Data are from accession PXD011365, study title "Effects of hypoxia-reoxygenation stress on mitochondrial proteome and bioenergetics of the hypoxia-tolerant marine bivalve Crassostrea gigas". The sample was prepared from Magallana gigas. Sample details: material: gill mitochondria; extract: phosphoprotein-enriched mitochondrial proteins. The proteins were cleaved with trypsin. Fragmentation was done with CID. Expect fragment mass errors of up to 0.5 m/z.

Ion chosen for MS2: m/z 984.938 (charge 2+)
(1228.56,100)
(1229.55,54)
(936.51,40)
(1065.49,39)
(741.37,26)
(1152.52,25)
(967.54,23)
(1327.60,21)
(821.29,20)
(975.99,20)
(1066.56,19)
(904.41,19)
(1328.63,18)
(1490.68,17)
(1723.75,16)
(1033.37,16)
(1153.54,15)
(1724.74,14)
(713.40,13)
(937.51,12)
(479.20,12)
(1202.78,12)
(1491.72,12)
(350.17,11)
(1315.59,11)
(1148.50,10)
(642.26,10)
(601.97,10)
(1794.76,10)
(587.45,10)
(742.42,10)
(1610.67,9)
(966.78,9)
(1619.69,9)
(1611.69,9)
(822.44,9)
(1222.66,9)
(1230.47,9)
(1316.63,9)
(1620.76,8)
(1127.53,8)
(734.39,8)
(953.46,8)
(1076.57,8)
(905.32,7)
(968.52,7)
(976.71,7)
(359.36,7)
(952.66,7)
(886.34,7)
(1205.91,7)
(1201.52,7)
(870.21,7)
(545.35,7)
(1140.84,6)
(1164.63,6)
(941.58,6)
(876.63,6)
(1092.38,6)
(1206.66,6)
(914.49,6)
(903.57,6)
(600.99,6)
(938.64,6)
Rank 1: YWEYVYEDSM[+15.9949]DLIAR - high
Formula: C90H125N19O29S
Share of listed intensity explained: 71%
Assigned peaks: 350.17: b2; 359.36: y3; 479.20: b3; 587.45: y5; 642.26: b4; 713.40: a5; 734.39: y6; 741.37: b5; 742.42: b5 isotope; 821.29: y7; 822.44: y7 isotope; 886.34: b6-H2O; 903.57: y14^2+; 904.41: b6; 905.32: b6 isotope; 936.51: y8; 937.51: y8 isotope; 975.99: parent-H2O^2+; 1033.37: b7; 1065.49: y9; 1066.56: y9 isotope; 1148.50: b8; 1228.56: y10; 1229.55: y10 isotope; 1327.60: y11; 1328.63: y11 isotope; 1490.68: y12; 1491.72: y12 isotope; 1610.67: b12; 1611.69: b12 isotope; 1619.69: y13; 1620.76: y13 isotope; 1723.75: b13; 1724.74: b13 isotope; 1794.76: b14